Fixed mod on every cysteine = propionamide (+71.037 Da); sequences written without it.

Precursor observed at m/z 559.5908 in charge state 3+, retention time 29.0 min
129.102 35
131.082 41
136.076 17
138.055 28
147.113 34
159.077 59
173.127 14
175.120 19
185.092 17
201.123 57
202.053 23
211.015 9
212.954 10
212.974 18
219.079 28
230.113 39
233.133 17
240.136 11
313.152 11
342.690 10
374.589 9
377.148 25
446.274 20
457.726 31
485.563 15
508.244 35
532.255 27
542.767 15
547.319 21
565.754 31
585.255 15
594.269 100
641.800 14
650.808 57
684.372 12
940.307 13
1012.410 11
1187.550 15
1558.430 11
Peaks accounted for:
mz,ion
175.120,y1 +R
446.274,y4 +ALS
547.319,y5 +T
684.372,y6 +H
342.690,y6++
508.244,y9++ +SED
565.754,y10++ +N[+0.9840]
594.269,y11++ +G
650.808,y12++ +L
159.077,b2 +SA
230.113,b3 +A
377.148,b4 +M[+15.9949]
585.255,y11-H2O++
641.800,y12-H2O++
313.152,b4-CH4SO
131.082,a2
173.127,LS-CO internal
201.123,LS internal
219.079,AM[+15.9949] internal
ID: SAAM[+15.9949]LGN[+0.9840]SEDHTALSR 98%
Elemental formula: C66H109N21O28S
Species: Bos taurus
Observed mass: 1675.751 Da
Order not fixed by the main ion series: S1-A2, S8-D10, A13-S15

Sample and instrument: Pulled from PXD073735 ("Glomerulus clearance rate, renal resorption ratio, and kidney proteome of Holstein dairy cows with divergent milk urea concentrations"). The origin of the sample is Bos taurus. Recorded for this sample: strain: German Holstein; material: kidney cortex and medulla; medium: total mixed ration, 15% crude protein. Proteins were proteolysed with trypsin. Measured on Q Exactive HF.